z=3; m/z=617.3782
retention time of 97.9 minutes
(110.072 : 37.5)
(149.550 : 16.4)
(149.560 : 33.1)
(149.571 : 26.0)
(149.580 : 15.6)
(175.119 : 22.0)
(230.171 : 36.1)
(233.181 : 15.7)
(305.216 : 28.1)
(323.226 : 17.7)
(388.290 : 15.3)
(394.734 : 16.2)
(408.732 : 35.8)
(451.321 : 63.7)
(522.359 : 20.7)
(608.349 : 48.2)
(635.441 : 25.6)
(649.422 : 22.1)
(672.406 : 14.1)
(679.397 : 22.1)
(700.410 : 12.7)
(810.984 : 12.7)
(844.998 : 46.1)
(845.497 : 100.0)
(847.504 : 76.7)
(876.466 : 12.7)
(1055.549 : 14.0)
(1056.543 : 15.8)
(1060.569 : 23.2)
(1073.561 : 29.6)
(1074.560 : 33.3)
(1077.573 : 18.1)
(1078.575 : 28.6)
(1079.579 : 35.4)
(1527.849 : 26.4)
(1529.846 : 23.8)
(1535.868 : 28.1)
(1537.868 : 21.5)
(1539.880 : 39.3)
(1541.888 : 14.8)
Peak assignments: y1+ +K[TMTpro] 451.321; y2+ +A 522.359; y3+ +L 635.441; b5++ 608.349; b7++ +LA 700.410; tag ion 305.216
Top hit: [TMTpro]-SK[TMTpro]FEDLAK[TMTpro]
Probability: 90%
Modifications: a TMTpro tag on the N-terminus, a TMTpro tag on K2 and a TMTpro tag on K8; Monoisotopic mass: 1849.1131 Da; Precursor mass error: -0.2 ppm; From protein: High mobility group protein B2 (Hmgb2, P30681); Residues: 58-65; Measured neutral mass: 1849.113 Da

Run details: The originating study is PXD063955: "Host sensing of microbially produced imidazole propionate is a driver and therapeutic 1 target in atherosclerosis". Species sampled: Mus musculus. Protein digestion was performed with trypsin. How were the spectra acquired? On Orbitrap Fusion, using HCD.